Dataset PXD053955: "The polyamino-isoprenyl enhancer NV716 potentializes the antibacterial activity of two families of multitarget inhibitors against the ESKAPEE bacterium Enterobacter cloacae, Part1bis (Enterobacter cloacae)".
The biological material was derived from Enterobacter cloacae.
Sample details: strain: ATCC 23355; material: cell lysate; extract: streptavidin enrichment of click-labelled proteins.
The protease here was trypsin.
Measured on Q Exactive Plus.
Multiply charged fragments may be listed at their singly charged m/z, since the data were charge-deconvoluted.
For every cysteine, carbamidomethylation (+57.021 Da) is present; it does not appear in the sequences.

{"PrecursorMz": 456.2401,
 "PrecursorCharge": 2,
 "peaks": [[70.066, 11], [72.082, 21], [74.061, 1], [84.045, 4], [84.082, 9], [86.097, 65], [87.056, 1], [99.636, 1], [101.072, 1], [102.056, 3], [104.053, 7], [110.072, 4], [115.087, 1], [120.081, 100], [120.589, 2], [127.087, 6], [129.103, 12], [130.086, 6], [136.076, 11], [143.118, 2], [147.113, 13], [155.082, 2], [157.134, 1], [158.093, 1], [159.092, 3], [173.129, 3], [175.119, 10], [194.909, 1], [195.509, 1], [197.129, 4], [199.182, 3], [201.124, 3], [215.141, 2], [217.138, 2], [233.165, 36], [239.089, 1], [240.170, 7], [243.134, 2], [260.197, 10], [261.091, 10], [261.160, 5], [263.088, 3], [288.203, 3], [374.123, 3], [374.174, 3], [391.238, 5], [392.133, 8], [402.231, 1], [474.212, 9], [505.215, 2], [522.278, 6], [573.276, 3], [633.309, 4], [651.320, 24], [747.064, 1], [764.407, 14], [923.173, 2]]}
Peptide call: FLEMMLK, very strong, 99%
Formula: C42H70N8O10S2 | Monoisotopic mass: 910.4656 Da | Intensity explained: 74% | Backbone bonds with an ion: 6 of 6 | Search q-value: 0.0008 | Taxon: Enterobacter cloacae | Observed mass: 910.466 Da
Explained peaks:
* 147.113 = y1
* 260.197 = y2
* 391.238 = y3
* 522.278 = y4
* 651.320 = y5
* 764.407 = y6
* 261.160 = b2
* 129.103 = y1-H2O
* 130.086 = y1-NH3
* 633.309 = y5-H2O
* 233.165 = a2
* 215.141 = LE-CO internal
* 243.134 = LE internal
* 261.091 = EM internal
* 263.088 = MM internal
* 374.123 = EMM-H2O internal
* 374.174 = LEM internal
* 392.133 = EMM internal
* 505.215 = LEMM internal
* 84.045 = immonium E-H2O
* 84.082 = immonium K-NH3
* 86.097 = immonium L/I
* 102.056 = immonium E
* 104.053 = immonium M
* 120.081 = immonium F